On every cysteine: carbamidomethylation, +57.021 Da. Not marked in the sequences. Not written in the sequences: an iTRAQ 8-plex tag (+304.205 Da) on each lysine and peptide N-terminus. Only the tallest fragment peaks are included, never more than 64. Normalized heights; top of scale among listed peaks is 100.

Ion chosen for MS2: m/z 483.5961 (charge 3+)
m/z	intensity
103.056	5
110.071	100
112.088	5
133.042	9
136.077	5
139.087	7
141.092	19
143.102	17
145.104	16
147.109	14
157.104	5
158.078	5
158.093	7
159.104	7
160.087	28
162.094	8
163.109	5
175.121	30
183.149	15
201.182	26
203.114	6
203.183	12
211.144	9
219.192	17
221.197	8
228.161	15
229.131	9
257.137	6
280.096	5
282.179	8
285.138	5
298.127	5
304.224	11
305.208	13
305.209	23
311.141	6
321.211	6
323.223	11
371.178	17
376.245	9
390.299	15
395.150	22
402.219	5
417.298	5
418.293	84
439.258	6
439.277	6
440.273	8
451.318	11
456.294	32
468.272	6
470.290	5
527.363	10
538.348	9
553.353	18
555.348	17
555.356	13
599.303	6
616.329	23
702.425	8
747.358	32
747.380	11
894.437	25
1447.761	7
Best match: IHFMCPLAR (confidence 99%)
Molecular formula: C58[13C]7H105N18[15N]O14S2
Theoretical neutral mass: 1447.7735 Da
Intensity explained: 50%
Cleavages seen: 6 of 8
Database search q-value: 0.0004
Protein match: Testis-expressed protein 264 homolog (Tex264, E9Q137)
Location: 178-186
Species: Mus musculus
Order not fixed by the main ion series: P6-A8
Identified fragments: 175.121 y1+, 456.294 y4+, 616.329 y5+, 747.358 y6+, 894.437 y7+, 418.293 b1+, 555.356 b2+, 702.425 b3+, 158.093 y1-NH3+, 229.131 y2-NH3+, 439.258 y4-NH3+, 599.303 y5-NH3+, 390.299 a1+, 527.363 a2+, 183.149 int PL-CO, 211.144 int PL, 371.178 int CPL, 110.071 imm. H, 112.088 imm. R-NH3, 133.042 imm. C(cam)

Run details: Species: Mus musculus. Sample details: material: cultured fibroblast cells; time: 24 h treatment; medium: DMEM with 10% fetal bovine serum; mixed in run: normal NIH-3T3 and Ras-transformed NIH-3T3 cells treated with vehicle (DMSO), geldanamycin, PU-H71 or pochoxime A. For digestion, trypsin was used. Data acquired on TripleTOF 5600.